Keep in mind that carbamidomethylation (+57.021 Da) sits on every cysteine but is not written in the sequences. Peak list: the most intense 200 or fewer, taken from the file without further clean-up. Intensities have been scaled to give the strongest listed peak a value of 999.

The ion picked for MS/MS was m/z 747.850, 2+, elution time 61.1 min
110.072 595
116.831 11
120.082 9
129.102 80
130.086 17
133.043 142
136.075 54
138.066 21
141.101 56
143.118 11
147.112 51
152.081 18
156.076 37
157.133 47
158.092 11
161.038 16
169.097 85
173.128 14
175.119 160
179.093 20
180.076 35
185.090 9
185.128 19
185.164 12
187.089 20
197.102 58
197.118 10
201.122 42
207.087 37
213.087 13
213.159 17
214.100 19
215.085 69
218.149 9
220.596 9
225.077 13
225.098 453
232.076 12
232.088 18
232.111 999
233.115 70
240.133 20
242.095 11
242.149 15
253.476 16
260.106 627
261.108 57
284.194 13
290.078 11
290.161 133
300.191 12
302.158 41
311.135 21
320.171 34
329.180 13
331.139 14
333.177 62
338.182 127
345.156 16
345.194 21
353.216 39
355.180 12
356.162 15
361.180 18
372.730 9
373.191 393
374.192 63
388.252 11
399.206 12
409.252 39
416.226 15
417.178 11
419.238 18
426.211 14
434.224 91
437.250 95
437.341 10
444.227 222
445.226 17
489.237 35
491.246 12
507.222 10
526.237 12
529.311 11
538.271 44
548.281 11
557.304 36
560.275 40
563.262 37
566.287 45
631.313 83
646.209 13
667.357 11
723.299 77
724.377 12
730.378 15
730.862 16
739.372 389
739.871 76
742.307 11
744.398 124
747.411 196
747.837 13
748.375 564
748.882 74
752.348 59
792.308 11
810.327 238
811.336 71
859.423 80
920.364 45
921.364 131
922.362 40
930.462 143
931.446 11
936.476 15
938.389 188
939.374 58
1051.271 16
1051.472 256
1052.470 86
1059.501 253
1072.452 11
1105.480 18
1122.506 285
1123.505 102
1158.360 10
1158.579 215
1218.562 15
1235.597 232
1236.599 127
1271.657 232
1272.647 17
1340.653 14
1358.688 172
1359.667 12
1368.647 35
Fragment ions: 147.112 = y1 +K; 333.177 = y3 +GE; 434.224 = y4 +T; 563.262 = y5 +E; 723.299 = y6 +C; 810.327 = y7 +S; 938.389 = y8 +Q; 1051.472 = y9 +I; 526.237 = y9²⁺; 1122.506 = y10 +A; 1235.597 = y11 +L; 260.106 = b2 +CV; 373.191 = b3 +L; 444.227 = b4 +A; 557.304 = b5 +I; 129.102 = y1-H2O; 130.086 = y1-NH3; 792.308 = y7-H2O; 920.364 = y8-H2O; 921.364 = y8-NH3; 1105.480 = y10-NH3; 1218.562 = y11-NH3; 242.095 = b2-H2O; 355.180 = b3-H2O; 426.211 = b4-H2O; 667.357 = b6-H2O; 133.043 = a1; 232.111 = a2; 345.194 = a3; 157.133 = int(LA-CO); 185.128 = int(LA); 185.164 = int(VL-CO); 213.159 = int(VL); 242.149 = int(IQ); 290.078 = int(CE); 329.180 = int(IQS); 233.115 = a2+i; 261.108 = b2+i; 374.192 = b3+i; 445.226 = b4+i; 811.336 = y7+i; 922.362 = y8-NH3+i; 1052.470 = y9+i; 1123.505 = y10+i; 1236.599 = y11+i
Possible sequences:
1. CVLAIQSCETGEK, near certain
Mods: only the fixed ones; Calculated mass: 1493.6854 Da; Matched intensity: 47%; Bonds covered: 10 of 12; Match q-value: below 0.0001; From protein: Kazal-like domain-containing protein (NEMVEDRAFT_v1g113651, A7SCV8); Observed mass: 1493.685 Da; Residues whose order the peaks leave open: C1-V2, G11-E12
Looks chimeric with: HSLVEADIAAQADR (2+), giving 175.119 = y1; 225.098 = b2; 338.182 = b3; 361.180 = y3; 437.250 = b4; 560.275 = y5; 631.313 = y6; 744.398 = y7; 859.423 = y8; 930.462 = y9; 936.476 = b9; 1059.501 = y10; 1158.579 = y11; 1271.657 = y12; 1358.688 = y13

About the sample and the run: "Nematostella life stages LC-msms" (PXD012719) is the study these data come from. The origin of the sample is Nematostella vectensis. The proteins had been digested by trypsin. Spectra from Q Exactive, fragmentation method HCD.